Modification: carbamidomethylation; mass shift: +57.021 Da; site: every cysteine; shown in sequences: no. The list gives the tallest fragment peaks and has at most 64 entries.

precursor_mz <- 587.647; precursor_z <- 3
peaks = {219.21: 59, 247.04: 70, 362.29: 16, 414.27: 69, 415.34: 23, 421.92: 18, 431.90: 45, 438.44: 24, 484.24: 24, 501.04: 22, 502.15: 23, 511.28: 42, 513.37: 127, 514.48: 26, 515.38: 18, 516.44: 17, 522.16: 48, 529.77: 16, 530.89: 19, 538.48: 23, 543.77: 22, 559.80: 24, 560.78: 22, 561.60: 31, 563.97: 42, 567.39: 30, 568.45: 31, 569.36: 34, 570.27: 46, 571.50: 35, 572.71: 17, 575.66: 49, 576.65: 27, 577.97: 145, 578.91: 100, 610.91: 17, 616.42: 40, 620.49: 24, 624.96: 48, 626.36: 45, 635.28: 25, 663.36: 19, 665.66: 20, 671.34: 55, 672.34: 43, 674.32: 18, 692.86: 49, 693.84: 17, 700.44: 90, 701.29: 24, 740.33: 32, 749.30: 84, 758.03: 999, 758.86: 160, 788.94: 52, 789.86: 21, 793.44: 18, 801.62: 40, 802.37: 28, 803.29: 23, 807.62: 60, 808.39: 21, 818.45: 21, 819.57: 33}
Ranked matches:
* FVDCLKEENIVPGIK: 0.99
PTMs: only the fixed ones
Calculated monoisotopic mass: 1759.9179 Da
Cleavages seen: 7 of 14
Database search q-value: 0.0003
Source protein: Fructose-bisphosphate aldolase (KP509_01G019500, A0A8T2VMJ6)
Position in protein: 125-139
Taxon: Ceratopteris richardii
Stretches of unproven order: F1-V2, K6-N9, P12-K15
Ion assignments:
- b2, 247.04
- y4, 414.27
- y4 isotope, 415.34
- y5, 513.37
- y5 isotope, 514.48
- b4, 522.16
- y6, 626.36
- b5, 635.28
- y12^2, 700.44
- y13-NH3^2 or y13-H2O^2, 749.30
- y13^2, 758.03

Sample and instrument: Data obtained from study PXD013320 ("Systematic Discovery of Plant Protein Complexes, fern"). The specimen is from Ceratopteris richardii. The sample: run type: fraction series; material: frond extract; extract: native extract, size exclusion chromatography. Proteolytic enzyme: trypsin. The instrument in this experiment was Orbitrap Fusion. Fragment m/z values are accurate only to about 0.5.